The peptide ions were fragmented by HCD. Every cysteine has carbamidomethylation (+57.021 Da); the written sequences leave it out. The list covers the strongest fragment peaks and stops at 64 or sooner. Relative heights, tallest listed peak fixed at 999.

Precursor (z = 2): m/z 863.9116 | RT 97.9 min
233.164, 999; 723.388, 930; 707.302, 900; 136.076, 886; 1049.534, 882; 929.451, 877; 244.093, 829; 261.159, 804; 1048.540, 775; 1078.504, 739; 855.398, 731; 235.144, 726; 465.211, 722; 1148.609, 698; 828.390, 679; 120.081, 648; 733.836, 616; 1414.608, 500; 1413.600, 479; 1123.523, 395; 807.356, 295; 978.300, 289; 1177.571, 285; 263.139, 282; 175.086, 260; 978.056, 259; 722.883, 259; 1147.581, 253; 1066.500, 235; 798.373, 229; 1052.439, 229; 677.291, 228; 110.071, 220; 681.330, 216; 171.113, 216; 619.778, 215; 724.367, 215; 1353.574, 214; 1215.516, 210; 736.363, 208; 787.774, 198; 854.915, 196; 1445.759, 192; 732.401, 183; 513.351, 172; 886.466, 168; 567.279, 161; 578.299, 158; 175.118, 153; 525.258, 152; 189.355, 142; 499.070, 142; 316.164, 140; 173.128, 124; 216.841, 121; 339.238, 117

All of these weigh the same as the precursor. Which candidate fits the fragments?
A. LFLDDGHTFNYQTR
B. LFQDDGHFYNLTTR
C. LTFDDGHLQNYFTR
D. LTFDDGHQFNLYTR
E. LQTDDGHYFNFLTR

A.

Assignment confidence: secure, 99%
Fragment ions: 175.118 = y(1); 567.279 = y(4); 681.330 = y(5); 828.390 = y(6); 929.451 = y(7); 1066.500 = y(8); 1123.523 = y(9); 619.778 = y(10)²⁺; 1353.574 = y(11); 677.291 = y(11)²⁺; 733.836 = y(12)²⁺; 261.159 = b(2); 798.373 = b(7); 233.164 = a(2); 855.398 = p-NH3²⁺; 110.071 = immonium H; 120.081 = immonium F; 136.076 = immonium Y